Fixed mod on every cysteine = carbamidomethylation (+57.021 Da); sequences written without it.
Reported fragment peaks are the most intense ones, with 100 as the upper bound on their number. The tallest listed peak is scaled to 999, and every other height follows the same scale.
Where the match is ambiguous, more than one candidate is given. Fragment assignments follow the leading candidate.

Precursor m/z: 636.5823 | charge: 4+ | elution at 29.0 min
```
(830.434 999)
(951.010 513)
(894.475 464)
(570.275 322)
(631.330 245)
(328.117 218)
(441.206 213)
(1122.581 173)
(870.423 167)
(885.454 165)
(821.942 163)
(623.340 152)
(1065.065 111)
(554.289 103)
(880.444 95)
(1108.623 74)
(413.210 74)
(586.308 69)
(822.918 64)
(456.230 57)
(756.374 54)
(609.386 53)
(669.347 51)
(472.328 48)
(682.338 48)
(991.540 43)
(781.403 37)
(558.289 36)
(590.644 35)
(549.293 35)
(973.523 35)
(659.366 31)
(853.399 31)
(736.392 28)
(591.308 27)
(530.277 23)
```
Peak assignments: 456.23 (y4), 570.28 (y5 +N), 669.35 (y6 +V), 870.42 (y8 +NS), 830.43 (y15 2+), 951.01 (y17 2+ +IQ), 1065.07 (y19 2+ +DI), 1122.58 (y20 2+ +D), 756.37 (b7), 894.48 (b16 2+), 853.40 (y8-NH3), 885.45 (b16-H2O 2+), 328.12 (PDD internal), 682.34 (PDDIIQ internal)
Suggested sequence: TTPDDIIQPTRPQPLNSVNSGHR, probable
Mods: none
Chemical formula: C107H175N35O37
Monoisotopic mass: 2542.2888 Da
Mass error: +4.4 ppm
Share of listed intensity explained: 67%
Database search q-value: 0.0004

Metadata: The specimen is from Arabidopsis thaliana. Recorded for this sample: strain: Col-0; time: 2.5 weeks growth; medium: soil, 16 hour photoperiod. Cleavage enzyme: trypsin. These spectra were measured on Q Exactive.